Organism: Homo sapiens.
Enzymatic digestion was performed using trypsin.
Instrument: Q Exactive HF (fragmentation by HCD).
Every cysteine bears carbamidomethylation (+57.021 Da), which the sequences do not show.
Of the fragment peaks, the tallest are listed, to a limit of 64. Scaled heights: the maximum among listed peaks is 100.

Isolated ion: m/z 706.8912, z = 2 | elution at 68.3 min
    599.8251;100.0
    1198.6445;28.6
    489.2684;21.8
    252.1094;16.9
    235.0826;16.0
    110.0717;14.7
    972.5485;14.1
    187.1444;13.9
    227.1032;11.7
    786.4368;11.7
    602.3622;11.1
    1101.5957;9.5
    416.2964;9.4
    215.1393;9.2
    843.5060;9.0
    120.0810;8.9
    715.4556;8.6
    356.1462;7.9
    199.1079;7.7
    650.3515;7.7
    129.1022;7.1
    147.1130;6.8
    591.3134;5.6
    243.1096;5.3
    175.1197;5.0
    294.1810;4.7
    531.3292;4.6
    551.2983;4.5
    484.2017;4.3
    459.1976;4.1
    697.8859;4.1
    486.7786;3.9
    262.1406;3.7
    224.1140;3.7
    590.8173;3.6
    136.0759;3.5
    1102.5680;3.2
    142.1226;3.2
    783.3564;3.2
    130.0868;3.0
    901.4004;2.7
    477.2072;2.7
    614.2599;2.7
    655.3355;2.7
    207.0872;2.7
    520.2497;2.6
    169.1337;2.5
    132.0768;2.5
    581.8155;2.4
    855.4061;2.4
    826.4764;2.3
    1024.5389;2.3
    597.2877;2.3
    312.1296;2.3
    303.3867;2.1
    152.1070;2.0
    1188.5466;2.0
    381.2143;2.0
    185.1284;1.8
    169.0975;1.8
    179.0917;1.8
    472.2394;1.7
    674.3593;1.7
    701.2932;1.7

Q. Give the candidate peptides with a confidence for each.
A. LTPEEQLADKLR
Certainty: very high

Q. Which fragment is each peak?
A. y1 (175.1197), int(LA) (185.1284), a2 (187.1444), int(TP) (199.1079), b2 (215.1393), int(PE) (227.1032), b3-H2O (294.1810), int(PEE) (356.1462), y3 (416.2964), int(PEEQ) (484.2017), y8 2+ (486.7786), y4 (531.3292), y9 2+ (551.2983), y10-H2O 2+ (590.8173), y10-NH3 2+ (591.3134), int(PEEQL) (597.2877), y10 2+ (599.8251), y5 (602.3622), y11 2+ (650.3515), parent-H2O 2+ (697.8859), y6 (715.4556), y7-NH3 (826.4764), y7 (843.5060), y8 (972.5485), y9 (1101.5957), y10 (1198.6445)